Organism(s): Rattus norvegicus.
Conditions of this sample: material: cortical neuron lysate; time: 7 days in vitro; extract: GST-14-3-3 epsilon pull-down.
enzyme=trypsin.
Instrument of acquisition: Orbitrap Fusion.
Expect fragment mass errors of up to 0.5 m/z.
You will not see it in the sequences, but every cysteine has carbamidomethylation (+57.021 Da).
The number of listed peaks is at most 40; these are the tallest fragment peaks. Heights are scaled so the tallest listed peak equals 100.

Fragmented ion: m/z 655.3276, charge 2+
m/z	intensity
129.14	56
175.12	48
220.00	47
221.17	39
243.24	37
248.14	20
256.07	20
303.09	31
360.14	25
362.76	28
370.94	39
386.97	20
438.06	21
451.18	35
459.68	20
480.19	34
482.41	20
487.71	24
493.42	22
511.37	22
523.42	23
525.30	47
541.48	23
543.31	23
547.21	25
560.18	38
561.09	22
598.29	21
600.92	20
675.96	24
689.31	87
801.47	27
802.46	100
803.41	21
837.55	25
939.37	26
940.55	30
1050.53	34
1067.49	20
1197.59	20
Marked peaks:
y6	802.46
y5	689.31
y1	175.12
b3	370.94
y4	560.18
b2	243.24
a4	480.19
y2	303.09
y7	939.37
y4-NH3	543.31
y6 isotope	803.41
y8	1067.49
Top hit: LEQHLEQEQR, 0.99
Modifications: none; Monoisotopic mass: 1308.6422 Da; Precursor error: -1.2 ppm; Explained intensity: 40%; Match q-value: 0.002; Source protein: 5-azacytidine induced gene 1 (Predicted), isoform CRA_a (Cep131, A6HLA8); Protein's organism: Rattus norvegicus; Precursor neutral mass: 1308.641 Da; Residues the ladder does not order: L1-E2, Q7-E8